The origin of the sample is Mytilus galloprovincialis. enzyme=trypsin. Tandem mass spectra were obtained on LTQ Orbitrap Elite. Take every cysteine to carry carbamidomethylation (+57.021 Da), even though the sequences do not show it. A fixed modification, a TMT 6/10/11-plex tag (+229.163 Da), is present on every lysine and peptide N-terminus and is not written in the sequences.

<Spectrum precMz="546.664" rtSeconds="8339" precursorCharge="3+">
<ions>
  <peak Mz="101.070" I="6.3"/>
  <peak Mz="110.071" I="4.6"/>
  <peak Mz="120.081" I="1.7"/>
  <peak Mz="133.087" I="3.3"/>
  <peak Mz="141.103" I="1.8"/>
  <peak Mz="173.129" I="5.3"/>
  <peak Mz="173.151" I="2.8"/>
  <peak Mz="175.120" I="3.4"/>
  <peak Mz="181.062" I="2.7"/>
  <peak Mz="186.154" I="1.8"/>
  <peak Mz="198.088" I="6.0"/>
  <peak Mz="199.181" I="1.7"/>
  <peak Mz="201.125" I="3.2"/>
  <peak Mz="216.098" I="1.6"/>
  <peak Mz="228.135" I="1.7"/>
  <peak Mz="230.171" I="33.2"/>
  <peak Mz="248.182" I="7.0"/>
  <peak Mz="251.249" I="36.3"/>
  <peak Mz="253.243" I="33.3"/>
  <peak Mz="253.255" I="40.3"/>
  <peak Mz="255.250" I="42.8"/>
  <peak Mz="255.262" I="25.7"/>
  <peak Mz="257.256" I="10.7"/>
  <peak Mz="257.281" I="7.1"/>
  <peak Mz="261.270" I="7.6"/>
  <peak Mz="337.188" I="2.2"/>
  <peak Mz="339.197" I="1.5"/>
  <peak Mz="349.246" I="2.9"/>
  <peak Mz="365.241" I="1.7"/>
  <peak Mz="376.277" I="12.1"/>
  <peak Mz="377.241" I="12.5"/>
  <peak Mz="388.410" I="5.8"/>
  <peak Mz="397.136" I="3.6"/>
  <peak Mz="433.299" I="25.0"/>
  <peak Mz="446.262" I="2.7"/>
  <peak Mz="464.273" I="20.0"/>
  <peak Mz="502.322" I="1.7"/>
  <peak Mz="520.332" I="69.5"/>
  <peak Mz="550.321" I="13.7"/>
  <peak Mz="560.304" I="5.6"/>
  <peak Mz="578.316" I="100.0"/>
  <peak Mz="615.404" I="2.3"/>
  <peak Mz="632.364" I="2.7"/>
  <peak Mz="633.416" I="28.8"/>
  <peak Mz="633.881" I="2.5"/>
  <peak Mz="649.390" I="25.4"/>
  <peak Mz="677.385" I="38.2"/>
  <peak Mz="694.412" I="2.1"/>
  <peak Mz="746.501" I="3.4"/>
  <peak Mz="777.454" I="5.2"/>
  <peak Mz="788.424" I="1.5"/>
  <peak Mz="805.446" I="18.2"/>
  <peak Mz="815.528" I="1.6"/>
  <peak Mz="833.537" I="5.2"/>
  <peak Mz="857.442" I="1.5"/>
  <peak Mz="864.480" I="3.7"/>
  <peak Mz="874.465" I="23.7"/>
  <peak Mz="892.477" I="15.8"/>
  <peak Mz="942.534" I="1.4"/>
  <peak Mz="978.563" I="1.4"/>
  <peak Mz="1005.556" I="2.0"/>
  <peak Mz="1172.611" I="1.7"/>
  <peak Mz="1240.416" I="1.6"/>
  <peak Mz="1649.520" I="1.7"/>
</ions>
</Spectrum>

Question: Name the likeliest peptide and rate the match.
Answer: FSNVQSLISGK (almost certain, 99%)

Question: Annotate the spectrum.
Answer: y1 376.277, y2 433.299, y3 520.332, y4 633.416, y5 746.501, y6 833.537, b1 377.241, b2 464.273, b3 578.316, b4 677.385, b5 805.446, b6 892.477, b7 1005.556, y3-H2O 502.322, y4-H2O 615.404, y5-NH3 2+ 365.241, y6-H2O 815.528, b2-H2O 446.262, b3-H2O 560.304, b5-NH3 788.424, b6-H2O 874.465, a1 349.246, a3 550.321, a4 649.390, a5 777.454, a6 864.480, int. SL-CO 173.129, int. QS-H2O 198.088, int. SL 201.125, int. QS 216.098, int. VQ 228.135, F immonium 120.081, tag ion 230.171

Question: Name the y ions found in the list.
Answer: y1, y2, y3, y4, y5 and y6.

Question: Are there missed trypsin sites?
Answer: Zero.

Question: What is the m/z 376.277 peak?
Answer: The peak at m/z 376.277 is the ion y1, which here means the last residue (K), charge 1+.